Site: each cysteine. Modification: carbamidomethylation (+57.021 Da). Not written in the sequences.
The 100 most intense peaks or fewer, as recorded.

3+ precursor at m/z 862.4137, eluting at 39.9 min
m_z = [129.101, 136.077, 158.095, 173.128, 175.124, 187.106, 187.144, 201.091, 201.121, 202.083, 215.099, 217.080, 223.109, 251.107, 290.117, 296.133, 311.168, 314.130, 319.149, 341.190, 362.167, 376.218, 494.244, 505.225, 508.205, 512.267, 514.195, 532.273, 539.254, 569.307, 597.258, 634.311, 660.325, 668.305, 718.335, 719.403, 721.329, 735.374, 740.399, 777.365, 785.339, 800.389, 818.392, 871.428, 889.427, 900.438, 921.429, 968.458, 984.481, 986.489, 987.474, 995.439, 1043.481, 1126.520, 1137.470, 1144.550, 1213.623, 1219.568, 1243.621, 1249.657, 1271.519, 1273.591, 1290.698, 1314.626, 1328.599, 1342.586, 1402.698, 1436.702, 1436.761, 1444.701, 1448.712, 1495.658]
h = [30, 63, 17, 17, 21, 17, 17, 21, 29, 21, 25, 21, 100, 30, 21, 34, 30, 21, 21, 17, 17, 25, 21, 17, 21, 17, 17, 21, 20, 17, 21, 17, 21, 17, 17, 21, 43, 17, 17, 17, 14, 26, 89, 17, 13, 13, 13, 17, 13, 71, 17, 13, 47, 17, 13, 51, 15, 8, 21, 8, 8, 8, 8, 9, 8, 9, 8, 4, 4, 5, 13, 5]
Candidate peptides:
1) SYEAGVDTLTFSAVTGPAPSEEAGTK (prob. 0.90)
Modifications: none; Chemical formula: C112H173N27O43; Share of listed intensity explained: 44%; Bonds covered: 11 of 25; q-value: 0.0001; Species: Oryctolagus cuniculus; Measured neutral mass: 2584.219 Da
Fragment assignments: y4 (376.218); y6 (634.311); y7 (721.329); y8 (818.392); y9 (889.427); y10 (986.489); y11 (1043.481); y12 (1144.550); y13 (1243.621); b2 (251.107); b5 (508.205); y8-H2O (800.389); y9-H2O (871.428); y10-H2O (968.458); y12-H2O (1126.520); a2 (223.109); int DT (217.080); immonium Y (136.077)

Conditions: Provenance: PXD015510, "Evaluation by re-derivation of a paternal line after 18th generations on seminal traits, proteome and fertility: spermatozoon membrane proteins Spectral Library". Species of origin: Oryctolagus cuniculus cuniculus. Conditions of this sample: strain: paternal line R; material: spermatozoa. Protease for the digest: trypsin. Instrument of acquisition: TripleTOF 5600.